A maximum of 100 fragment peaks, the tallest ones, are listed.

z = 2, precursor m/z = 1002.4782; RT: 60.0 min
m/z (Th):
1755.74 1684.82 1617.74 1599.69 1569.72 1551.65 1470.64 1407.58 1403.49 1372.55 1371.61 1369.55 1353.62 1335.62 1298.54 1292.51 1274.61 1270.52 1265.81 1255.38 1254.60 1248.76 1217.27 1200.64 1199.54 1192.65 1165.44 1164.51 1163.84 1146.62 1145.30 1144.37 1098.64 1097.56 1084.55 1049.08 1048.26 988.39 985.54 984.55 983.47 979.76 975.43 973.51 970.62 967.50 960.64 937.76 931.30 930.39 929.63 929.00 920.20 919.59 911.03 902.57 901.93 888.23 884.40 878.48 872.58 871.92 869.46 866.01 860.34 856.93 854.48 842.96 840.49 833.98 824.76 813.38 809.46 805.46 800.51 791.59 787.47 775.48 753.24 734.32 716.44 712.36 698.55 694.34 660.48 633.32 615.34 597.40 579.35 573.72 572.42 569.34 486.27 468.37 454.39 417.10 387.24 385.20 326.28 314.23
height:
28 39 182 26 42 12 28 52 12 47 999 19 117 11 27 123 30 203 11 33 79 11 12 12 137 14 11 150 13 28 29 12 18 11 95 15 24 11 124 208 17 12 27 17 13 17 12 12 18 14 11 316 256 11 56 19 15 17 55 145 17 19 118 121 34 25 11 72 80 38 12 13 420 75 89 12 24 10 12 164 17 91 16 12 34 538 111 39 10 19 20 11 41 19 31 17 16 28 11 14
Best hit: SGELPLDKPFDATPTDATE
Certainty: confident, 99%
Lower-ranked matches: none found
Mods: none; Bonds covered: 13 of 18; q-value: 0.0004; Measured neutral mass: 2002.942 Da
Peak labels: 1371.61 is b13; 633.32 is y6; 809.46 is y15++; 929.00 is b18++; 920.20 is y9 or b18-H2O++; 1270.52 is b12; 1617.74 is y15; 734.32 is y7; 1164.51 is y11; 878.48 is b17++; 1199.54 is b11; 1292.51 is y12; 866.01 is y16++; 869.46 is b17-H2O++; 1353.62 is b13-H2O; 615.34 is y6-H2O; 1084.55 is b10; 712.36 is b7; 800.51 is y15-H2O++; 840.49 is b8; 805.46 is y8; 842.96 is b16++; 1407.58 is y13; 1372.55 is b13 M+1; 1569.72 is b15; 1684.82 is b16; 597.40 is b6; 1274.61 is y12-H2O; 1755.74 is b17; 1146.62 is y11-H2O; 1599.69 is y15-H2O; 856.93 is y16-H2O++; 787.47 is y8-H2O; 1200.64 is b11 M+1; 1165.44 is y11 M+1

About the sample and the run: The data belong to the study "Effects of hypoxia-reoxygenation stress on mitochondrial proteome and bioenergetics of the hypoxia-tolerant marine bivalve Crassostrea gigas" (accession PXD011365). The analysed material came from Magallana gigas. Digestion enzyme: trypsin. Ions fragmented via CID. The fragment scans are low resolution (about ±0.5 m/z).